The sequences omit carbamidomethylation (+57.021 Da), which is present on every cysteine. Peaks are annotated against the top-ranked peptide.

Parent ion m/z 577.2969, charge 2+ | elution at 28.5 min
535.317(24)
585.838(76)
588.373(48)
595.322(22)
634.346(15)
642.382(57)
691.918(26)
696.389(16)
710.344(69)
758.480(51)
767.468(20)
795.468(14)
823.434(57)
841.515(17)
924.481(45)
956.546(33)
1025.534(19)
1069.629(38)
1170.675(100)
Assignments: 595.322 y4, 710.344 y5, 823.434 y6, 924.481 y7, 1025.534 y8
Match: GATTLDEYRK (confidence 50%); GATTIDEYRK (confidence 50%)
I/L variants: identical fragment masses.

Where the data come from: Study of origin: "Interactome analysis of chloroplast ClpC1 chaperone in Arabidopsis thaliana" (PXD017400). Species sampled: Arabidopsis thaliana. In vivo substrate trapping of the chloroplast chaperone CLPC1 in Arabidopsis thaliana. Rosette leaf extracts from plants expressing STREPII-tagged CLPC1 wild type or a Walker B trap mutant were affinity purified and analysed by gel-slice LC-MS/MS to find enriched interactors. Sample conditions: material: rosette leaf, StrepTactin affinity eluate. enzyme=trypsin. The mass spectrometer used for acquisition was Q Exactive.